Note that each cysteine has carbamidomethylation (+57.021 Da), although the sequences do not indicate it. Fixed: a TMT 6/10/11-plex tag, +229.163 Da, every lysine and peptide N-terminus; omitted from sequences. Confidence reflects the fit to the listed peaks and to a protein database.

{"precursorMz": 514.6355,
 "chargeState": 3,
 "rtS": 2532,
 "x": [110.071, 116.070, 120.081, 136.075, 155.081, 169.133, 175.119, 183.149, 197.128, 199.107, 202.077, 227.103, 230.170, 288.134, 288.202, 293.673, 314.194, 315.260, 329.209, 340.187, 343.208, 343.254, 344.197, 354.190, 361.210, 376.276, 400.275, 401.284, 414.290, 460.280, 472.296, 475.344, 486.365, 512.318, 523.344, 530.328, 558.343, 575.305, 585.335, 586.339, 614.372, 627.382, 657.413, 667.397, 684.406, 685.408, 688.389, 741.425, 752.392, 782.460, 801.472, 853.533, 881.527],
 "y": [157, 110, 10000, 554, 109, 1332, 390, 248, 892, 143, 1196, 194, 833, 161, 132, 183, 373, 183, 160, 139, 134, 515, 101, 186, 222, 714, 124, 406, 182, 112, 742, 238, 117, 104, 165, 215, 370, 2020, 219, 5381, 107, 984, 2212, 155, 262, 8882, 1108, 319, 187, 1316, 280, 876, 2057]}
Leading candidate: MVDLLNPEILR (0.90)
Modified residues: only the fixed ones
Error: -0.2 ppm
Matched intensity: 15%
Order not shown by the fragments: none
Peak identities:
175.12 y1
288.20 y2
401.28 y3
530.33 y4
627.38 y5
314.19 y5++
741.43 y6
361.21 b1
460.28 b2
575.31 b3
688.39 b4
801.47 b5
512.32 y4-H2O
230.17 intact tag

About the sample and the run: The material is from Chryseobacterium sp. P567. Conditions of this sample: strain: WX1; material: cells; time: 24 h; medium: doxycycline degradation medium. Protease used: trypsin. Fragmentation: HCD; instrument: Orbitrap Exploris 480.